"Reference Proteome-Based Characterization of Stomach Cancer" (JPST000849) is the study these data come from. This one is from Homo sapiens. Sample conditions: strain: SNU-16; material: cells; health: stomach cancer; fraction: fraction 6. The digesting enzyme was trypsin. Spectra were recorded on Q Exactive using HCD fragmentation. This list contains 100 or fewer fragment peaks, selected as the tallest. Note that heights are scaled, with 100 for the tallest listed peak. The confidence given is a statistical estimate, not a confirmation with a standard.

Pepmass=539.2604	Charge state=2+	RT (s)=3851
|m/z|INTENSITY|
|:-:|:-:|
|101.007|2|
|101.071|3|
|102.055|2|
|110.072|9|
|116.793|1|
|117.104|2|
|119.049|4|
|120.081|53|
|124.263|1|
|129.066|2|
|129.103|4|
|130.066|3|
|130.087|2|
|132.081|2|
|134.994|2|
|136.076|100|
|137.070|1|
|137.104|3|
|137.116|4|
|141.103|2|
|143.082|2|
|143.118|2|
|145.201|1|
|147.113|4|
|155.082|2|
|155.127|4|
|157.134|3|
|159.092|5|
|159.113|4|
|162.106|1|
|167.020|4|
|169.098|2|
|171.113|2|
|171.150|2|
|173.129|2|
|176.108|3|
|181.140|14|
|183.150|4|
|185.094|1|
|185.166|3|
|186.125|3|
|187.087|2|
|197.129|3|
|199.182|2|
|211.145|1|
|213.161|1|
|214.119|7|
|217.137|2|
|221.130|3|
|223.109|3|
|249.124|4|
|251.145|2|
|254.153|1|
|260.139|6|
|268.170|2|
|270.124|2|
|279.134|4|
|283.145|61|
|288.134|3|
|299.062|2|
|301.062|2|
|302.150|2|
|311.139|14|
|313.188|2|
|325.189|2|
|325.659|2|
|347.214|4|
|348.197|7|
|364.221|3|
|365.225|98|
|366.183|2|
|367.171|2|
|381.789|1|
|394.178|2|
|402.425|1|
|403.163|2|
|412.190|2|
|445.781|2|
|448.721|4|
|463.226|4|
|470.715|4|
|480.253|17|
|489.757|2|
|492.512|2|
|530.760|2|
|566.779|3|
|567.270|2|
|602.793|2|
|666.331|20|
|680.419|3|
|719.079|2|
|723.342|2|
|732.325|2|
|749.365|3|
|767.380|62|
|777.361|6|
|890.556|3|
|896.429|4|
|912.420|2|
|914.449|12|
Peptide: YFTWDPSR(+6), 0.99
Mods: a heavy SILAC label on R8 | Monoisotopic mass: 1076.5023 Da | Explained intensity: 73% | Backbone bonds with an ion: 7 of 7 | Protein match: Neutral alpha-glucosidase AB (GANAB, Q14697) | Location: 438-445 | Precursor neutral mass: 1076.506 Da
Interpreted peaks:
Imm-Y 136.076
y3 365.225
y6 767.380
a2 283.145
Imm-F 120.081
y5 666.331
y4 480.253
b2 311.139
y1 181.140
y7 914.449
y3-17 348.197
int. TW-28 260.139
Imm-W 159.092
y7-18(2+) 448.721
y3-18 347.214
y4-17 463.226
int. FT 249.124
y6-18 749.365
int. FT-28 221.130
int. TW 288.134
y2-17 251.145
int. TW-18 270.124
int. TWD 403.163
y2 268.170
b3 412.190
b3-18 394.178
int. PS 185.094